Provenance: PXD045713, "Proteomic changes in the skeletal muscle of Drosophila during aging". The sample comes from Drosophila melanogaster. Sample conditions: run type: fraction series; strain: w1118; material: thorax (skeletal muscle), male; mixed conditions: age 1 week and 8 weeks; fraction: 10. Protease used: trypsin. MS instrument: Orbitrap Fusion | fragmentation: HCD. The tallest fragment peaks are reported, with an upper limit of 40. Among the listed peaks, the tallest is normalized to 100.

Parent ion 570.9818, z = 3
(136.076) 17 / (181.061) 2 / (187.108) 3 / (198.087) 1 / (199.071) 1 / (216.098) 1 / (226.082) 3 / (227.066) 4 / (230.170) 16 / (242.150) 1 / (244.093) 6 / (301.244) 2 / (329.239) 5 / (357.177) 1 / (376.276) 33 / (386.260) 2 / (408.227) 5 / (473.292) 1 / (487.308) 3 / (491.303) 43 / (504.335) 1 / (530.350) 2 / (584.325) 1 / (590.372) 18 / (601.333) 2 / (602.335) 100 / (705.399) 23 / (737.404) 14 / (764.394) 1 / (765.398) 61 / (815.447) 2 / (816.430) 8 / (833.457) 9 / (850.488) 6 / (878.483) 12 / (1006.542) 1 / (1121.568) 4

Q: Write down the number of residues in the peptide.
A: The peptide is 11 residues long.

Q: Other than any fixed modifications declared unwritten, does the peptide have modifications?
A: Yes. To report: a TMT 6/10/11-plex tag on the N-terminus and a TMT 6/10/11-plex tag on K11.

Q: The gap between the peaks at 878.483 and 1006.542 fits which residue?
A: The residue mass of glutamine (Q) is 128.059, which matches the gap of 128.059.

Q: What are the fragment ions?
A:
602.335,b(4)
765.398,b(5)
491.303,y(2)
376.276,y(1)
705.399,y(4)
590.372,y(3)
136.076,Imm-Y
230.170,whole tag
737.404,a(5)
878.483,b(6)
833.457,y(5)
816.430,y(5)-NH3
850.488,a(6)
244.093,int QD
408.227,y(5)-H2O^2
329.239,b(1)
1121.568,b(8)
487.308,b(3)
301.244,a(1)
386.260,b(2)
815.447,y(5)-H2O
357.177,int IQD
242.150,int IQ
473.292,y(2)-H2O
584.325,b(4)-H2O
216.098,int QD-CO
1006.542,b(7)

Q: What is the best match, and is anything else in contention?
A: (tmt)-VGTDYIQDVDK(tmt) (0.99)